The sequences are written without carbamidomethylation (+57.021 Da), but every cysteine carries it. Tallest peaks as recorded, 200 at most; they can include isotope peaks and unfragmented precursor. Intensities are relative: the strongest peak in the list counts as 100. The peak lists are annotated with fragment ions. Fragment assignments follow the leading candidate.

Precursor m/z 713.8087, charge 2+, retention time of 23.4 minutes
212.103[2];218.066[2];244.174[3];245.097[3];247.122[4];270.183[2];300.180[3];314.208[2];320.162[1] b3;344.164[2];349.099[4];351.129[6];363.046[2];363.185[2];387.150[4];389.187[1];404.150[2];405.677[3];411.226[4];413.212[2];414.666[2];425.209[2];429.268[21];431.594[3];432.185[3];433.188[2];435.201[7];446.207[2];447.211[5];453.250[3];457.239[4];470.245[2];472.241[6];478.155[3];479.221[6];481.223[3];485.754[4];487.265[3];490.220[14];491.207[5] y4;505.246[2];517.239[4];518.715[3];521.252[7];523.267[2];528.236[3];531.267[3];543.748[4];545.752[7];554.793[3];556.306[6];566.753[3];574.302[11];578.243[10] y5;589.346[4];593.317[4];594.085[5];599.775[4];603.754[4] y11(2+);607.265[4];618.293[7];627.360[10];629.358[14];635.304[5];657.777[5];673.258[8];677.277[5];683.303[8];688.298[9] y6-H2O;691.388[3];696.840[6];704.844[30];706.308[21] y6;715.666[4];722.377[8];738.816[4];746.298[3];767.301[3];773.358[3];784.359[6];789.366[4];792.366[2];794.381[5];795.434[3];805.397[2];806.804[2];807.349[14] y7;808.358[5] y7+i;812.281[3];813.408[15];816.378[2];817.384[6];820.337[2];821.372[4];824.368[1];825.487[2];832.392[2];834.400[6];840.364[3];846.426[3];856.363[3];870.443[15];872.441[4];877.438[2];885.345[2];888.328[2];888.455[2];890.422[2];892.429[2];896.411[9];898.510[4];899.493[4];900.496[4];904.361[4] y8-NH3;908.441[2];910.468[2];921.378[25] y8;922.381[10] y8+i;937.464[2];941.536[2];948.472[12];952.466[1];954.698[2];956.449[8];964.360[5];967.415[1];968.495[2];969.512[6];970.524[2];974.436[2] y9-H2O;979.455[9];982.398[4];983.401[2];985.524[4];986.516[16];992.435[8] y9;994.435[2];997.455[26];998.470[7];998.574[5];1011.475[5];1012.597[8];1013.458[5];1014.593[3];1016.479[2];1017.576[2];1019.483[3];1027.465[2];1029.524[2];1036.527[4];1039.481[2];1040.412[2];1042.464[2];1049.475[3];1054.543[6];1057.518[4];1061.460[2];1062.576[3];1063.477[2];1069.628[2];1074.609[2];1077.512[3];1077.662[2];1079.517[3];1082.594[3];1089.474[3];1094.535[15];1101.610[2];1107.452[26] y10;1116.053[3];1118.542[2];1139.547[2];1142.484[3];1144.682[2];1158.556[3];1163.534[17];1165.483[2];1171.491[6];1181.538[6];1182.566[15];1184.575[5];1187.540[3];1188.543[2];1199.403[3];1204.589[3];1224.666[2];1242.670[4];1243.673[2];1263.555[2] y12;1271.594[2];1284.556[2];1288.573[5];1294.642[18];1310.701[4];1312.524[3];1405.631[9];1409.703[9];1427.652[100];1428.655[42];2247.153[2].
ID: YGVDANTQSFMGH
Confidence in the match: probable, 90%
Modifications: none
Elemental formula: C61H87N17O21S
Precursor mass error: +3.2 ppm
Matched intensity: 13%
From protein: Rab GDP dissociation inhibitor (AM587_10009401, W2G5Z9)
Observed mass: 1425.603 Da
Residues whose order the peaks leave open: F10-H13

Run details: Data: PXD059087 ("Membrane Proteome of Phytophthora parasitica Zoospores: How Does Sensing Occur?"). The sample was obtained from Phytophthora nicotianae. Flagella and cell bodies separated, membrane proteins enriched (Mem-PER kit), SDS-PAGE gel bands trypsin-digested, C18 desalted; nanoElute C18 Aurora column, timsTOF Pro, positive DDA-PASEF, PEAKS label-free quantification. Enzymatic digestion was performed using trypsin. The data come from timsTOF Pro.